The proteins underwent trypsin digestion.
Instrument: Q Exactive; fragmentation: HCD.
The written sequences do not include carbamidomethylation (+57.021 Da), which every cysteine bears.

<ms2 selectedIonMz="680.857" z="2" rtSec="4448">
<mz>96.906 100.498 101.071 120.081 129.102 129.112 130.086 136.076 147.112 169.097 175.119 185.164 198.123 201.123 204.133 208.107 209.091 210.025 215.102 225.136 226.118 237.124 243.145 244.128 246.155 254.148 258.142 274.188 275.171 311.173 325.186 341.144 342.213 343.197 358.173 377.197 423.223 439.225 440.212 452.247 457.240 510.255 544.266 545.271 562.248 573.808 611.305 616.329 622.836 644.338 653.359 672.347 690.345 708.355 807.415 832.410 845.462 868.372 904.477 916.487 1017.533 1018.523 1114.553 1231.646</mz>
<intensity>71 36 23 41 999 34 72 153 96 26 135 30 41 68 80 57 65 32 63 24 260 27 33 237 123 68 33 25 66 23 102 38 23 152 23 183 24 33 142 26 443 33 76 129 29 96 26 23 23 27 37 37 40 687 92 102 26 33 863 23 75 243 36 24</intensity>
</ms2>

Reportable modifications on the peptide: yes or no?
None.

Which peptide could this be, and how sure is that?
1) VDKNPVPTSFEK (0.99)

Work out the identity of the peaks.
129.102: y1-H2O
904.477: y8
708.355: y6
457.240: b4
1018.523: y9
244.128: int DK
343.197: b3
440.212: b4-NH3
325.186: b3-H2O
147.112: y1
573.808: y10²⁺
130.086: y1-NH3
215.102: b2
120.081: Imm-F
690.345: y6-H2O
653.359: b6
672.347: parent-NH3²⁺
510.255: y4
243.145: int KN
258.142: y2-H2O
439.225: b4-H2O
562.248: int PTSFE
611.305: y5
423.223: y3
311.173: int NPV
358.173: int DKN

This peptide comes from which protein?
Photosystem I P700 chlorophyll a apoprotein A1 (psaA, K9VEN8, Phormidium nigroviride), residues 16 to 27.